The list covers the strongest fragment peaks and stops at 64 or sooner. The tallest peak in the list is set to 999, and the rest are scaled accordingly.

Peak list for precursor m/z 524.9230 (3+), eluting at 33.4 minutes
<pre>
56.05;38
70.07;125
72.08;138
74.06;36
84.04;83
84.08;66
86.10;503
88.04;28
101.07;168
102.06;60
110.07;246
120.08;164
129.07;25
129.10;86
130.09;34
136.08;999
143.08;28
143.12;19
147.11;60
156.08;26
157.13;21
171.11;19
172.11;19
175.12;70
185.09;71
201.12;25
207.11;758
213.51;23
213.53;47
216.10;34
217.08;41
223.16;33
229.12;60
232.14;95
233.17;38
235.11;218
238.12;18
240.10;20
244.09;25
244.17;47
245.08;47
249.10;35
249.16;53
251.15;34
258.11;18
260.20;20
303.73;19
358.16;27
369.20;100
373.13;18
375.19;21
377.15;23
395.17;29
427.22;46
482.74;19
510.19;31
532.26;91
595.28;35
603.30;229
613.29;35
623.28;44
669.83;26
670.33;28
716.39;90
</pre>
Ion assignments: 175.12 (y1 +R); 232.14 (y2 +G); 369.20 (y3 +H); 532.26 (y4 +Y); 603.30 (y5 +A); 716.39 (y6 +I); 427.22 (y7(2+) +H); 613.29 (y10(2+) +DEQ); 669.83 (y11(2+) +L); 235.11 (b2 +AY); 482.74 (y8-17(2+)); 207.11 (a2); 201.12 (internal LD-28); 217.08 (internal DE-28); 223.16 (internal HI-28); 229.12 (internal LD); 240.10 (internal EQ-18); 245.08 (internal DE); 251.15 (internal HI); 258.11 (internal EQ); 358.16 (internal LDE); 373.13 (internal DEQ); 377.15 (internal EQH-18); 395.17 (internal EQH); 510.19 (internal DEQH); 84.04 (imm. E-18); 86.10 (imm. L/I); 88.04 (imm. D); 101.07 (imm. Q); 102.06 (imm. E); 110.07 (imm. H); 136.08 (imm. Y); 670.33 (y11(2+) M+1)
ID: AYLDEQHIAYHGR
P(correct): 99%
Molecular formula: C70H101N21O21; Share of listed intensity explained: 75%; Bond coverage: 9 of 12; Neutral mass: 1571.747 Da; Stretches of unproven order: A1-Y2, D4-Q6

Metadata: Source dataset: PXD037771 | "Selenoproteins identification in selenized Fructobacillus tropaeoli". Source organism: Fructobacillus tropaeoli. Recorded for this sample: strain: CRL 2034; material: cell-free extract; medium: MRSf; time: 24 h growth; extract: size-exclusion chromatography selenium peak fraction, trypsin digest. The proteins underwent trypsin digestion. The peptide ions were fragmented by HCD; the mass spectrometer was Q Exactive HF.